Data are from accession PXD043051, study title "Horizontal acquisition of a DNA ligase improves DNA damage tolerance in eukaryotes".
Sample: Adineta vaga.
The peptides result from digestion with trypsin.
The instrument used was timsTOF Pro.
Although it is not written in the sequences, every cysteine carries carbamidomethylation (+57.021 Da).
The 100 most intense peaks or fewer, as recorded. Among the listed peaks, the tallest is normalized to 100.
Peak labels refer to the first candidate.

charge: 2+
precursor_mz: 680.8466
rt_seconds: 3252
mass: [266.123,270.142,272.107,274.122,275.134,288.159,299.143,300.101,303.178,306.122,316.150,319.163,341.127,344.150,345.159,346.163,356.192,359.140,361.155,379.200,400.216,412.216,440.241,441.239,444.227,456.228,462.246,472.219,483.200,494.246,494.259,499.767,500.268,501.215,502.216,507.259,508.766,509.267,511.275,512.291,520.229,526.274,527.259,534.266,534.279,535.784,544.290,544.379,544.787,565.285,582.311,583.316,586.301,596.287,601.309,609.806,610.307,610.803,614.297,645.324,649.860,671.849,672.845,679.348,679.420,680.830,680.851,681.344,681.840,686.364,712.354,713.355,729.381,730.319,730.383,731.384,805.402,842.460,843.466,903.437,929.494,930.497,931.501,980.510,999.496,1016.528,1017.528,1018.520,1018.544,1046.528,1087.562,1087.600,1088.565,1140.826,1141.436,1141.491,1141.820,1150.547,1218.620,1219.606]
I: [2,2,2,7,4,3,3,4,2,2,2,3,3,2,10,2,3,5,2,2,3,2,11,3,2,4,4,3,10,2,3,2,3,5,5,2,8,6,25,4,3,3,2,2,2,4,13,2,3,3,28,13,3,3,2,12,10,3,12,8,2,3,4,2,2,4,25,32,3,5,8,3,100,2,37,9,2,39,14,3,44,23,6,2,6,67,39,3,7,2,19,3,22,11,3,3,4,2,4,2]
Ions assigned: 303.178 [y2]; 440.241 [y3]; 511.275 [y4]; 582.311 [y5]; 729.381 [y6]; 842.460 [y7]; 929.494 [y8]; 1016.528 [y9]; 508.766 [y9++]; 1087.562 [y10]; 544.290 [y10++]; 1218.620 [y11]; 609.806 [y11++]; 645.324 [y12++]; 274.122 [b3]; 345.159 [b4]; 494.246 [y4-NH3]; 565.285 [y5-NH3]; 712.354 [y6-NH3]; 999.496 [y9-NH3]; 499.767 [y9-H2O++]; 501.215 [b6-H2O]; 614.297 [b7-H2O]; 903.437 [b10-H2O]; 266.123 [internal-HQ]; 361.155 [internal-AMAS]; 346.163 [b4 isotope]; 500.268 [y9-H2O++ isotope]; 509.267 [y9++ isotope]; 544.787 [y10++ isotope]; 583.316 [y5 isotope]; 610.307 [y11++ isotope]; 713.355 [y6-NH3 isotope]; 730.383 [y6 isotope]; 731.384 [y6 2nd isotope]; 843.466 [y7 isotope]; 930.497 [y8 isotope]; 931.501 [y8 2nd isotope]; 1017.528 [y9 isotope]; 1088.565 [y10 isotope]
Ranked matches:
1. AAMASSIFAAHQR (confidence 99%)
Chemical formula: C58H93N19O17S | Theoretical neutral mass: 1359.6718 Da | Precursor error: +5.1 ppm | Intensity explained: 72% | Termini: one end was not made by the enzyme | Order not shown by the fragments: Q12-R13